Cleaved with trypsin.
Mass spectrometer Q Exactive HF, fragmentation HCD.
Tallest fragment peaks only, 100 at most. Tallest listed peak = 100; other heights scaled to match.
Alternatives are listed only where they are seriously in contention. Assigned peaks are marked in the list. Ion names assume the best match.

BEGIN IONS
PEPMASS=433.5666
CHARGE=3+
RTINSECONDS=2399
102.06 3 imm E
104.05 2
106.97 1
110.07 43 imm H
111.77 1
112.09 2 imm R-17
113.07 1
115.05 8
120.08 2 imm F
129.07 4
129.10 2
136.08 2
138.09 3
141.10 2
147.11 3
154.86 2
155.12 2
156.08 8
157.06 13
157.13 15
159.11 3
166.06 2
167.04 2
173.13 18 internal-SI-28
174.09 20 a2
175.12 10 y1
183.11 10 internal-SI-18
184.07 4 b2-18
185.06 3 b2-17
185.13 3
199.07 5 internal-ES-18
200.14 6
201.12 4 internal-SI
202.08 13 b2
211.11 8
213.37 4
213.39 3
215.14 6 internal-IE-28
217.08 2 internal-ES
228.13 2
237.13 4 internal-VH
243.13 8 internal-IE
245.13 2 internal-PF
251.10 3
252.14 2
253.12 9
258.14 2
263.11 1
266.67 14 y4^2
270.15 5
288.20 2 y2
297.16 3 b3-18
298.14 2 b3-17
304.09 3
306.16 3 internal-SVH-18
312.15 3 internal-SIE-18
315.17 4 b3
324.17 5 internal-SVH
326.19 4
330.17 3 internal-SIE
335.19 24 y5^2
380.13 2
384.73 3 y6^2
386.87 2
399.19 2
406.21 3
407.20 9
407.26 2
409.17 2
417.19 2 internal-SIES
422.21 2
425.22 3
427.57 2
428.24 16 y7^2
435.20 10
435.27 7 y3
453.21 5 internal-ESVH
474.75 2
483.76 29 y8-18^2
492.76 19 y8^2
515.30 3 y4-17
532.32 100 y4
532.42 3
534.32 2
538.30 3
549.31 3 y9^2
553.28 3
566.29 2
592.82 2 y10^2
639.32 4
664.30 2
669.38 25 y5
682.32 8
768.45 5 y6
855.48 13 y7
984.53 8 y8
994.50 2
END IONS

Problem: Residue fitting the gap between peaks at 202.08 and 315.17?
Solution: gap=113.09; residue=leucine or isoleucine (L/I); residue mass=113.08

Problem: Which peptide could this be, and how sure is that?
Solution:
1. NSIESVHPFLR, probability 0.99